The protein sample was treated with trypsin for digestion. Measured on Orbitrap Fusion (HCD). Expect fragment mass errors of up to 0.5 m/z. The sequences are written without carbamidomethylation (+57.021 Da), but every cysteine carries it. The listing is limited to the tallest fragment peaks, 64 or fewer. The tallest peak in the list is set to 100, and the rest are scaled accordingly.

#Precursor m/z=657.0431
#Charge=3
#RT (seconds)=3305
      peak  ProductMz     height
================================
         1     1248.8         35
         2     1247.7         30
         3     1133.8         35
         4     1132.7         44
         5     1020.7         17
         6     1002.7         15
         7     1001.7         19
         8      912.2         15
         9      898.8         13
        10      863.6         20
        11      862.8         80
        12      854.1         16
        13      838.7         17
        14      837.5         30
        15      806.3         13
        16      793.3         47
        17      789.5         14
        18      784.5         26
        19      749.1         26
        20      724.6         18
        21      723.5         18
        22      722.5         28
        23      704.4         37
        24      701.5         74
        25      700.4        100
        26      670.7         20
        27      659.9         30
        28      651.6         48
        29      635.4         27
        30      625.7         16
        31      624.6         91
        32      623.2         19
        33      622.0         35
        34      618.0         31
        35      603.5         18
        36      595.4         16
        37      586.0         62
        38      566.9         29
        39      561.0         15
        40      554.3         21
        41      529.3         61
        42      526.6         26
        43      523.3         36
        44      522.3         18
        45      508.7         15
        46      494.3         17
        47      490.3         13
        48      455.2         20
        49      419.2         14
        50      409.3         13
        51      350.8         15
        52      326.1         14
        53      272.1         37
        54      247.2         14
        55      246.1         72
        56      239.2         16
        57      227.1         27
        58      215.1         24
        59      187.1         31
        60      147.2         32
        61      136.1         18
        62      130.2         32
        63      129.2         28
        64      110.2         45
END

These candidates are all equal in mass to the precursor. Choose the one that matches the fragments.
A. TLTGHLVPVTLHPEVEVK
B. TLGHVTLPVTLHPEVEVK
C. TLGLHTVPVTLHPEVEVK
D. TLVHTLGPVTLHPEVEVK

(C)
Matched b and y ions by option: 18 for A, 20 for B, 22 for C and 17 for D.

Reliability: high, 99%
Labelled peaks:
- immonium H, 110.2
- y1-H2O, 129.2
- y1, 147.2
- a2, 187.1
- b2, 215.1
- y2, 246.1
- b3, 272.1
- y6++, 350.8
- y7++, 419.2
- b5, 522.3
- y9++, 526.6
- y14+++, 529.3
- y16+++, 586.0
- a6, 595.4
- y5, 603.5
- y11++, 624.6
- b12++, 635.4
- y6, 700.4
- b7-H2O, 704.4
- b7, 722.5
- y13++, 724.6
- y14++, 793.3
- y7, 837.5
- y7 13C, 838.7
- b16++, 862.8
- b17++, 912.2
- b11, 1132.7
- b11 13C, 1133.8
- y11, 1247.7